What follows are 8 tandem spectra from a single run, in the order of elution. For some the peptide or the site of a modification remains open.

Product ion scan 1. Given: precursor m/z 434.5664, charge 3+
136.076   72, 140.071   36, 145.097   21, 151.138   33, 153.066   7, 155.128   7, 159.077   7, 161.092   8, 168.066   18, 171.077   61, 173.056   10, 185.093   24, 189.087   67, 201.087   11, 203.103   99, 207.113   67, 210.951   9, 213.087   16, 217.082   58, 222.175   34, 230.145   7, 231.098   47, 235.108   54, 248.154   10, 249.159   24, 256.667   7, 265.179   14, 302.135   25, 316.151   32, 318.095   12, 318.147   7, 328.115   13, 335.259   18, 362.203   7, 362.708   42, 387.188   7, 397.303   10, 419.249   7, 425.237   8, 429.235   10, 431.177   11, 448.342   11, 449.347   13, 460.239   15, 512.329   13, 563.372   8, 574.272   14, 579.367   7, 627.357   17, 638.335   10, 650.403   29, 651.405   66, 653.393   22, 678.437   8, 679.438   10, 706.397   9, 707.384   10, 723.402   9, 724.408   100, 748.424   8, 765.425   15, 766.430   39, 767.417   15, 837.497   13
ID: TEAYLPDDK(+4.03)NK(+4.03)
Estimated probability: 99%
Calculated monoisotopic mass: 1300.6751 Da | Explained intensity: 37% | Backbone bonds with an ion: 9 of 10 | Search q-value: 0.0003 | From protein: Protein transport protein Sec16A (SEC16A, O15027) | Position in protein: 2119-2129 | Stretches of unproven order: T1-E2
What each peak is:
136.076   72 [immonium Y], 140.071   36 [unknown], 145.097   21 [unknown], 151.138   33 [y1], 153.066   7 [unknown], 155.128   7 [unknown], 159.077   7 [unknown], 161.092   8 [unknown], 168.066   18 [unknown], 171.077   61 [unknown], 173.056   10 [unknown], 185.093   24 [unknown], 189.087   67 [unknown], 201.087   11 [unknown], 203.103   99 [a2], 207.113   67 [unknown], 210.951   9 [unknown], 213.087   16 [b2-H2O], 217.082   58 [unknown], 222.175   34 [unknown], 230.145   7 [unknown], 231.098   47 [b2], 235.108   54 [unknown], 248.154   10 [y2-NH3], 249.159   24 [unknown], 256.667   7 [y4^2], 265.179   14 [y2], 302.135   25 [b3], 316.151   32 [unknown], 318.095   12 [unknown], 318.147   7 [unknown], 328.115   13 [int PDD], 335.259   18 [unknown], 362.203   7 [unknown], 362.708   42 [y6^2], 387.188   7 [unknown], 397.303   10 [y3], 419.249   7 [y7^2], 425.237   8 [unknown], 429.235   10 [unknown], 431.177   11 [unknown], 448.342   11 [unknown], 449.347   13 [unknown], 460.239   15 [unknown], 512.329   13 [y4], 563.372   8 [unknown], 574.272   14 [unknown], 579.367   7 [unknown], 627.357   17 [y5], 638.335   10 [unknown], 650.403   29 [unknown], 651.405   66 [unknown], 653.393   22 [unknown], 678.437   8 [unknown], 679.438   10 [unknown], 706.397   9 [y6-H2O], 707.384   10 [y6-NH3], 723.402   9 [unknown], 724.408   100 [y6], 748.424   8 [unknown], 765.425   15 [unknown], 766.430   39 [unknown], 767.417   15 [unknown], 837.497   13 [y7]

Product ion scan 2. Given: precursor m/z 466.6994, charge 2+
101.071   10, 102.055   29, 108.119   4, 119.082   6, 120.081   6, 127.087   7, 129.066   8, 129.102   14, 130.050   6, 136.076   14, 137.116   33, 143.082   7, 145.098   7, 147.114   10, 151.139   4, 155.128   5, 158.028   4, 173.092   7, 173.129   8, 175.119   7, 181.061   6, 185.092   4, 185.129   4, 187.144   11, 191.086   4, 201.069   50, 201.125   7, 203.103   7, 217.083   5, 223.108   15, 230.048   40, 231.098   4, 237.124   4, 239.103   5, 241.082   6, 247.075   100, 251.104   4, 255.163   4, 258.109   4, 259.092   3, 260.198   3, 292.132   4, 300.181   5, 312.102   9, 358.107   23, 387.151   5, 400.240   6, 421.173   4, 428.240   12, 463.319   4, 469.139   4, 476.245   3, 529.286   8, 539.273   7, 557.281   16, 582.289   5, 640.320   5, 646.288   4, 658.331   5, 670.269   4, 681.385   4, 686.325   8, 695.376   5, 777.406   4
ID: K[+8.0142]YGAEEC[+125.0477]
Estimated probability: 70%
What each peak is:
101.071   10 [unknown], 102.055   29 [immonium E], 108.119   4 [unknown], 119.082   6 [unknown], 120.081   6 [unknown], 127.087   7 [unknown], 129.066   8 [unknown], 129.102   14 [unknown], 130.050   6 [unknown], 136.076   14 [immonium Y], 137.116   33 [unknown], 143.082   7 [unknown], 145.098   7 [unknown], 147.114   10 [unknown], 151.139   4 [unknown], 155.128   5 [unknown], 158.028   4 [unknown], 173.092   7 [unknown], 173.129   8 [unknown], 175.119   7 [unknown], 181.061   6 [unknown], 185.092   4 [unknown], 185.129   4 [unknown], 187.144   11 [unknown], 191.086   4 [unknown], 201.069   50 [unknown], 201.125   7 [unknown], 203.103   7 [unknown], 217.083   5 [unknown], 223.108   15 [unknown], 230.048   40 [unknown], 231.098   4 [unknown], 237.124   4 [unknown], 239.103   5 [unknown], 241.082   6 [unknown], 247.075   100 [y1], 251.104   4 [unknown], 255.163   4 [unknown], 258.109   4 [int GAE], 259.092   3 [unknown], 260.198   3 [unknown], 292.132   4 [int YGA], 300.181   5 [b2], 312.102   9 [unknown], 358.107   23 [y2-H2O], 387.151   5 [int GAEE], 400.240   6 [unknown], 421.173   4 [int YGAE], 428.240   12 [b4], 463.319   4 [unknown], 469.139   4 [unknown], 476.245   3 [unknown], 529.286   8 [a5], 539.273   7 [b5-H2O], 557.281   16 [b5], 582.289   5 [unknown], 640.320   5 [unknown], 646.288   4 [unknown], 658.331   5 [a6], 670.269   4 [unknown], 681.385   4 [unknown], 686.325   8 [b6], 695.376   5 [unknown], 777.406   4 [unknown]

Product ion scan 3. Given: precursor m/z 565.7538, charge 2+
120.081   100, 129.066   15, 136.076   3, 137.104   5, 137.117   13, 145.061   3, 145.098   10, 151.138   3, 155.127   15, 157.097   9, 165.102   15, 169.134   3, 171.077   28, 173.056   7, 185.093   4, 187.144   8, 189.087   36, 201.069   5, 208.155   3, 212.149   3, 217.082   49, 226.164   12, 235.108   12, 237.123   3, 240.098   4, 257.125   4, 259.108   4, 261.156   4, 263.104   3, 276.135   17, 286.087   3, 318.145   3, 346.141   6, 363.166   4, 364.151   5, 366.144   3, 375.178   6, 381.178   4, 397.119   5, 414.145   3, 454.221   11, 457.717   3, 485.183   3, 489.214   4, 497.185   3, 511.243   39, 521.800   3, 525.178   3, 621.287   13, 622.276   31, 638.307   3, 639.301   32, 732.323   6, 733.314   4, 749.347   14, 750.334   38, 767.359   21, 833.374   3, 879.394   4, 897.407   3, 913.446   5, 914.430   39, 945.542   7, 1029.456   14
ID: TDFQQGC[+125.0477]AK[+8.0142]
Estimated probability: 90%
From protein: Persulfide dioxygenase ETHE1, mitochondrial (ETHE1, O95571) | Position in protein: 164-172
What each peak is:
120.081   100 [immonium F], 129.066   15 [unknown], 136.076   3 [unknown], 137.104   5 [unknown], 137.117   13 [y1-H2O], 145.061   3 [unknown], 145.098   10 [unknown], 151.138   3 [unknown], 155.127   15 [y1], 157.097   9 [unknown], 165.102   15 [unknown], 169.134   3 [unknown], 171.077   28 [unknown], 173.056   7 [unknown], 185.093   4 [unknown], 187.144   8 [unknown], 189.087   36 [a2], 201.069   5 [unknown], 208.155   3 [y2-H2O], 212.149   3 [unknown], 217.082   49 [b2], 226.164   12 [y2], 235.108   12 [int DF-CO], 237.123   3 [unknown], 240.098   4 [unknown], 257.125   4 [int QQ], 259.108   4 [unknown], 261.156   4 [unknown], 263.104   3 [int DF], 276.135   17 [int FQ], 286.087   3 [int GC[+125.0477]], 318.145   3 [unknown], 346.141   6 [b3-H2O], 363.166   4 [unknown], 364.151   5 [b3], 366.144   3 [unknown], 375.178   6 [unknown], 381.178   4 [unknown], 397.119   5 [unknown], 414.145   3 [int QGC[+125.0477]], 454.221   11 [y3], 457.717   3 [y7^2], 485.183   3 [int QGC[+125.0477]A], 489.214   4 [unknown], 497.185   3 [unknown], 511.243   39 [y4], 521.800   3 [unknown], 525.178   3 [unknown], 621.287   13 [unknown], 622.276   31 [y5-NH3], 638.307   3 [unknown], 639.301   32 [y5], 732.323   6 [unknown], 733.314   4 [unknown], 749.347   14 [unknown], 750.334   38 [y6-NH3], 767.359   21 [y6], 833.374   3 [unknown], 879.394   4 [unknown], 897.407   3 [y7-NH3], 913.446   5 [unknown], 914.430   39 [y7], 945.542   7 [unknown], 1029.456   14 [y8]

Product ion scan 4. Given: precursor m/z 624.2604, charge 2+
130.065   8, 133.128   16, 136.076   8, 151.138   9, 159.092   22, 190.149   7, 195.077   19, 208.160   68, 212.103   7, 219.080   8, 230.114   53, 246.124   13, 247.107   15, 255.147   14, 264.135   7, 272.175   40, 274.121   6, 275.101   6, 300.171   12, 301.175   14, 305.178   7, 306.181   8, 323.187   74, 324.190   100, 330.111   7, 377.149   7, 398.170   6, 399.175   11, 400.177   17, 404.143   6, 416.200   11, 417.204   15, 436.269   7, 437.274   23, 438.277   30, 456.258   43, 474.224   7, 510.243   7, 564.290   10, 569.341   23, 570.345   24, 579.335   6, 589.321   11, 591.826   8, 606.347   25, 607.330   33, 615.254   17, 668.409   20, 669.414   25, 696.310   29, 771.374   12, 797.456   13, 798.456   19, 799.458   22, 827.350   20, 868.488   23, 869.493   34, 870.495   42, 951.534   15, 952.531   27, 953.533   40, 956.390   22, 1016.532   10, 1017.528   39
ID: QYEMGEC[+125.0477]TR[+6.0201]
Estimated probability: 75%
What each peak is:
130.065   8 [unknown], 133.128   16 [unknown], 136.076   8 [immonium Y], 151.138   9 [unknown], 159.092   22 [unknown], 190.149   7 [unknown], 195.077   19 [unknown], 208.160   68 [unknown], 212.103   7 [unknown], 219.080   8 [unknown], 230.114   53 [unknown], 246.124   13 [unknown], 247.107   15 [unknown], 255.147   14 [unknown], 264.135   7 [a2], 272.175   40 [unknown], 274.121   6 [b2-H2O], 275.101   6 [b2-NH3], 300.171   12 [unknown], 301.175   14 [unknown], 305.178   7 [unknown], 306.181   8 [unknown], 323.187   74 [unknown], 324.190   100 [unknown], 330.111   7 [unknown], 377.149   7 [unknown], 398.170   6 [unknown], 399.175   11 [unknown], 400.177   17 [unknown], 404.143   6 [b3-NH3], 416.200   11 [unknown], 417.204   15 [unknown], 436.269   7 [unknown], 437.274   23 [unknown], 438.277   30 [unknown], 456.258   43 [unknown], 474.224   7 [unknown], 510.243   7 [y3], 564.290   10 [unknown], 569.341   23 [unknown], 570.345   24 [unknown], 579.335   6 [unknown], 589.321   11 [unknown], 591.826   8 [unknown], 606.347   25 [unknown], 607.330   33 [unknown], 615.254   17 [p-H2O^2], 668.409   20 [unknown], 669.414   25 [unknown], 696.310   29 [y5], 771.374   12 [unknown], 797.456   13 [unknown], 798.456   19 [unknown], 799.458   22 [unknown], 827.350   20 [y6], 868.488   23 [unknown], 869.493   34 [unknown], 870.495   42 [unknown], 951.534   15 [unknown], 952.531   27 [unknown], 953.533   40 [unknown], 956.390   22 [y7], 1016.532   10 [unknown], 1017.528   39 [unknown]

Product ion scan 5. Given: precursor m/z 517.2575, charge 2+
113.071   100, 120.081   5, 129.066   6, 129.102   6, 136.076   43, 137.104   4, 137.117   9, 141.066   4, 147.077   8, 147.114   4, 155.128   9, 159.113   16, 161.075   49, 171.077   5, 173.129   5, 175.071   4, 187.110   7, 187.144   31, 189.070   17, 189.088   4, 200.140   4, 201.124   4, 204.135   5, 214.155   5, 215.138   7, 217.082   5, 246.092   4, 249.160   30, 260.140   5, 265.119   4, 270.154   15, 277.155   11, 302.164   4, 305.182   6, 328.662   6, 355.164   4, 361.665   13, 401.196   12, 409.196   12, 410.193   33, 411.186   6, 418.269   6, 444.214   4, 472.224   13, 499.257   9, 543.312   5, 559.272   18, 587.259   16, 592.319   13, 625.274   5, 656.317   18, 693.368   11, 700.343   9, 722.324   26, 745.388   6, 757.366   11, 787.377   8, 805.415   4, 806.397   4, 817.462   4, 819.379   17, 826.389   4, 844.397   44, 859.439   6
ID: LYTEAWDK(+8.01)
Estimated probability: 35%
What each peak is:
113.071   100 [unknown], 120.081   5 [unknown], 129.066   6 [unknown], 129.102   6 [unknown], 136.076   43 [immonium Y], 137.104   4 [unknown], 137.117   9 [y1-H2O], 141.066   4 [unknown], 147.077   8 [unknown], 147.114   4 [unknown], 155.128   9 [y1], 159.113   16 [unknown], 161.075   49 [unknown], 171.077   5 [unknown], 173.129   5 [unknown], 175.071   4 [unknown], 187.110   7 [unknown], 187.144   31 [unknown], 189.070   17 [unknown], 189.088   4 [unknown], 200.140   4 [unknown], 201.124   4 [unknown], 204.135   5 [unknown], 214.155   5 [unknown], 215.138   7 [unknown], 217.082   5 [unknown], 246.092   4 [unknown], 249.160   30 [a2], 260.140   5 [unknown], 265.119   4 [unknown], 270.154   15 [y2], 277.155   11 [b2], 302.164   4 [unknown], 305.182   6 [unknown], 328.662   6 [y5^2], 355.164   4 [unknown], 361.665   13 [unknown], 401.196   12 [unknown], 409.196   12 [unknown], 410.193   33 [unknown], 411.186   6 [unknown], 418.269   6 [unknown], 444.214   4 [unknown], 472.224   13 [unknown], 499.257   9 [unknown], 543.312   5 [unknown], 559.272   18 [unknown], 587.259   16 [unknown], 592.319   13 [unknown], 625.274   5 [unknown], 656.317   18 [y5], 693.368   11 [unknown], 700.343   9 [unknown], 722.324   26 [unknown], 745.388   6 [unknown], 757.366   11 [y6], 787.377   8 [unknown], 805.415   4 [unknown], 806.397   4 [unknown], 817.462   4 [unknown], 819.379   17 [unknown], 826.389   4 [unknown], 844.397   44 [unknown], 859.439   6 [unknown]

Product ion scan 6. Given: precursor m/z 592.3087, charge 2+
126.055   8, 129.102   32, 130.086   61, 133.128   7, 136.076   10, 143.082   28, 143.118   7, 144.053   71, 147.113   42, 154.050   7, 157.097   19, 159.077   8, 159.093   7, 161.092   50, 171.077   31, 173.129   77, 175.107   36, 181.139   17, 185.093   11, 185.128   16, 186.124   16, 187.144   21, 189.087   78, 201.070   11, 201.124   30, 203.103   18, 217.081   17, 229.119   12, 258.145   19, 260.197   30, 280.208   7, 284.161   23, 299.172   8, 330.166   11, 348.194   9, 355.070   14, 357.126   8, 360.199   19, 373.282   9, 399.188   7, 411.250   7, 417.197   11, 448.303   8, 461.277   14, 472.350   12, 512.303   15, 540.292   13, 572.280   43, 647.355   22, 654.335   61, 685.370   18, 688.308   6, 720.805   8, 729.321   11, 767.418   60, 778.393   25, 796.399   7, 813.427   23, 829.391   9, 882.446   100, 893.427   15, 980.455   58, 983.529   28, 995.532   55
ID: STLDINEMVR(+6.02)
Estimated probability: 99%
Calculated monoisotopic mass: 1182.6010 Da | Explained intensity: 34% | Backbone bonds with an ion: 8 of 9 | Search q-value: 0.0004 | From protein: Cytospin-A (SPECC1L, Q69YQ0) | Position in protein: 1086-1095 | Stretches of unproven order: S1-T2
What each peak is:
126.055   8 [unknown], 129.102   32 [unknown], 130.086   61 [unknown], 133.128   7 [unknown], 136.076   10 [unknown], 143.082   28 [unknown], 143.118   7 [unknown], 144.053   71 [unknown], 147.113   42 [unknown], 154.050   7 [unknown], 157.097   19 [unknown], 159.077   8 [unknown], 159.093   7 [unknown], 161.092   50 [a2], 171.077   31 [b2-H2O], 173.129   77 [unknown], 175.107   36 [unknown], 181.139   17 [y1], 185.093   11 [unknown], 185.128   16 [unknown], 186.124   16 [unknown], 187.144   21 [unknown], 189.087   78 [b2], 201.070   11 [unknown], 201.124   30 [unknown], 203.103   18 [unknown], 217.081   17 [unknown], 229.119   12 [unknown], 258.145   19 [unknown], 260.197   30 [unknown], 280.208   7 [y2], 284.161   23 [b3-H2O], 299.172   8 [unknown], 330.166   11 [int TLD], 348.194   9 [unknown], 355.070   14 [unknown], 357.126   8 [unknown], 360.199   19 [unknown], 373.282   9 [unknown], 399.188   7 [b4-H2O], 411.250   7 [y3], 417.197   11 [b4], 448.303   8 [unknown], 461.277   14 [unknown], 472.350   12 [unknown], 512.303   15 [unknown], 540.292   13 [y4], 572.280   43 [unknown], 647.355   22 [unknown], 654.335   61 [y5], 685.370   18 [unknown], 688.308   6 [unknown], 720.805   8 [unknown], 729.321   11 [unknown], 767.418   60 [y6], 778.393   25 [unknown], 796.399   7 [unknown], 813.427   23 [unknown], 829.391   9 [unknown], 882.446   100 [y7], 893.427   15 [unknown], 980.455   58 [unknown], 983.529   28 [unknown], 995.532   55 [y8]

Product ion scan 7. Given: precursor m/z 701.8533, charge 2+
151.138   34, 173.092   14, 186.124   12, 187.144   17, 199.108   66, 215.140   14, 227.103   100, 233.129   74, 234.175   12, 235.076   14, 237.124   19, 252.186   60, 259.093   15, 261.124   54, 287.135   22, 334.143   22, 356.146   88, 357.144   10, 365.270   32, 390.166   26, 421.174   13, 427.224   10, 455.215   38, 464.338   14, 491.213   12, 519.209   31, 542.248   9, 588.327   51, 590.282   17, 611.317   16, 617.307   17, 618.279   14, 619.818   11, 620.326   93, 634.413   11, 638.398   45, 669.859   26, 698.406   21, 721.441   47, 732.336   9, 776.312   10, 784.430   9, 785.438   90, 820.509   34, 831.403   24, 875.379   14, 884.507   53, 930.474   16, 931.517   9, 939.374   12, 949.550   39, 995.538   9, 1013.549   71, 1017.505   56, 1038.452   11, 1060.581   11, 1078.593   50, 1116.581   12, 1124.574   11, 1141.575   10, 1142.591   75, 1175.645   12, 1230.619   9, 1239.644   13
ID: TANVSVVDLTC[+125.0477]R
Estimated probability: 90%
From protein: Glyceraldehyde-3-phosphate dehydrogenase (GAPDH, P04406) | Position in protein: 237-248
What each peak is:
151.138   34 [unknown], 173.092   14 [b2], 186.124   12 [unknown], 187.144   17 [unknown], 199.108   66 [unknown], 215.140   14 [unknown], 227.103   100 [unknown], 233.129   74 [unknown], 234.175   12 [unknown], 235.076   14 [unknown], 237.124   19 [unknown], 252.186   60 [unknown], 259.093   15 [unknown], 261.124   54 [unknown], 287.135   22 [b3], 334.143   22 [unknown], 356.146   88 [unknown], 357.144   10 [unknown], 365.270   32 [unknown], 390.166   26 [unknown], 421.174   13 [unknown], 427.224   10 [unknown], 455.215   38 [unknown], 464.338   14 [unknown], 491.213   12 [unknown], 519.209   31 [unknown], 542.248   9 [unknown], 588.327   51 [unknown], 590.282   17 [unknown], 611.317   16 [unknown], 617.307   17 [y4], 618.279   14 [unknown], 619.818   11 [unknown], 620.326   93 [unknown], 634.413   11 [unknown], 638.398   45 [unknown], 669.859   26 [unknown], 698.406   21 [unknown], 721.441   47 [unknown], 732.336   9 [y5], 776.312   10 [unknown], 784.430   9 [unknown], 785.438   90 [unknown], 820.509   34 [unknown], 831.403   24 [y6], 875.379   14 [unknown], 884.507   53 [unknown], 930.474   16 [y7], 931.517   9 [unknown], 939.374   12 [unknown], 949.550   39 [unknown], 995.538   9 [unknown], 1013.549   71 [unknown], 1017.505   56 [y8], 1038.452   11 [unknown], 1060.581   11 [unknown], 1078.593   50 [unknown], 1116.581   12 [y9], 1124.574   11 [unknown], 1141.575   10 [unknown], 1142.591   75 [unknown], 1175.645   12 [unknown], 1230.619   9 [y10], 1239.644   13 [unknown]

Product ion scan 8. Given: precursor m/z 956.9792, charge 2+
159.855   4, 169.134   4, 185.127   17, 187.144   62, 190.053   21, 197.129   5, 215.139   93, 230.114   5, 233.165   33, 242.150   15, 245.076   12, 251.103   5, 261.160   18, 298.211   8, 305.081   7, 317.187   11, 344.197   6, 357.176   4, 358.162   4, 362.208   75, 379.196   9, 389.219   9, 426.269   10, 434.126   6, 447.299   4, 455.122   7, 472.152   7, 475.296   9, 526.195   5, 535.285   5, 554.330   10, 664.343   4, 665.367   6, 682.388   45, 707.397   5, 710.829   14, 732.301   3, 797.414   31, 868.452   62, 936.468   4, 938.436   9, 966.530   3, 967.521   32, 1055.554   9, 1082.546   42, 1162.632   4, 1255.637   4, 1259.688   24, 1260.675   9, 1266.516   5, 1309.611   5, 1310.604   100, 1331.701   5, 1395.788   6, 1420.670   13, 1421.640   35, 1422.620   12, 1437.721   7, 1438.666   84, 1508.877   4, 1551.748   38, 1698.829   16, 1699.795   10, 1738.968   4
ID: TLFIQC[+125.0477]DVADQQQLR[+10.0083]
Estimated probability: 90%
From protein: 15-hydroxyprostaglandin dehydrogenase [NAD(+)] (HPGD, P15428) | Position in protein: 58-72
What each peak is:
159.855   4 [unknown], 169.134   4 [unknown], 185.127   17 [y1], 187.144   62 [a2], 190.053   21 [unknown], 197.129   5 [b2-H2O], 215.139   93 [b2], 230.114   5 [unknown], 233.165   33 [int LF-CO], 242.150   15 [int IQ], 245.076   12 [unknown], 251.103   5 [unknown], 261.160   18 [int LF], 298.211   8 [y2], 305.081   7 [unknown], 317.187   11 [unknown], 344.197   6 [b3-H2O], 357.176   4 [unknown], 358.162   4 [unknown], 362.208   75 [b3], 379.196   9 [unknown], 389.219   9 [int FIQ], 426.269   10 [y3], 434.126   6 [unknown], 447.299   4 [a4], 455.122   7 [unknown], 472.152   7 [int QC[+125.0477]D], 475.296   9 [b4], 526.195   5 [unknown], 535.285   5 [unknown], 554.330   10 [y4], 664.343   4 [unknown], 665.367   6 [y5-NH3], 682.388   45 [y5], 707.397   5 [unknown], 710.829   14 [y11-H2O^2], 732.301   3 [unknown], 797.414   31 [y6], 868.452   62 [y7], 936.468   4 [unknown], 938.436   9 [unknown], 966.530   3 [unknown], 967.521   32 [y8], 1055.554   9 [unknown], 1082.546   42 [y9], 1162.632   4 [unknown], 1255.637   4 [unknown], 1259.688   24 [unknown], 1260.675   9 [unknown], 1266.516   5 [unknown], 1309.611   5 [unknown], 1310.604   100 [y10], 1331.701   5 [unknown], 1395.788   6 [unknown], 1420.670   13 [unknown], 1421.640   35 [y11-NH3], 1422.620   12 [unknown], 1437.721   7 [unknown], 1438.666   84 [y11], 1508.877   4 [unknown], 1551.748   38 [y12], 1698.829   16 [y13], 1699.795   10 [unknown], 1738.968   4 [unknown]

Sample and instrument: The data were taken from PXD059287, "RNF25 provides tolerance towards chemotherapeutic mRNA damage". Species sampled: Homo sapiens. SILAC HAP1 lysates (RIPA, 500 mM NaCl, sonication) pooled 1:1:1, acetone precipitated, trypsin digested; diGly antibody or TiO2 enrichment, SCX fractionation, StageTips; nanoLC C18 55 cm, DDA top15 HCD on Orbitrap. Digested with trypsin. Measured on Q Exactive Plus (HCD).